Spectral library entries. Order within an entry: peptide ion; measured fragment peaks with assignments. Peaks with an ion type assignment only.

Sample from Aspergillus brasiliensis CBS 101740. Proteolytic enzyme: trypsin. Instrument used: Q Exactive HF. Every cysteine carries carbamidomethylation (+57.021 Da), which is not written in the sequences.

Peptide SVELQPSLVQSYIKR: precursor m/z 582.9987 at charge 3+
136.075 12 immonium Y
159.113 100 a(2)
175.119 30 y(1)
185.090 11 int. PS
187.107 41 b(2)
298.178 10 int. PSL
316.150 14 b(3)
595.847 41 y(10)²⁺
650.871 36 y(11)-H2O²⁺
666.392 15 y(5)
794.448 27 y(6)
893.516 13 y(7)
1093.621 11 y(9)
1190.691 51 y(10)
Confidence: very high, 99%

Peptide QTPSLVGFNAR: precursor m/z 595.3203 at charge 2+
86.097 21 immonium L/I
101.071 8 a(1)
120.081 6 immonium F
129.102 8 int. VG-CO
157.097 14 int. VG
167.082 14 int. PS-H2O
175.118 13 y(1)
185.092 52 int. PS
202.118 22 a(2)
212.102 30 b(2)-H2O
213.085 7 b(2)-NH3
230.114 14 b(2)
280.163 11 int. PSL-H2O
298.176 14 int. PSL
360.196 5 y(3)
397.171 8 b(4)-NH3
480.763 10 y(9)²⁺
507.265 4 y(4)
564.288 60 y(5)
586.313 5 p-H2O²⁺
586.803 7 p-NH3²⁺
663.357 47 y(6)
776.442 19 y(7)
863.473 25 y(8)
960.522 100 y(9)
Confidence: very high, 99%

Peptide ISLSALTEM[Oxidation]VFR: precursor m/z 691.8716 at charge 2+
120.081 80 immonium F
173.128 69 a(2)
175.119 44 y(1)
201.123 100 b(2)
734.381 32 y(6)-CH4SO
798.388 30 y(6)
911.466 53 y(7)
918.508 37 y(8)-CH4SO
982.496 47 y(8)
1069.526 48 y(9)
1118.613 44 y(10)-CH4SO
Confidence: very high, 99%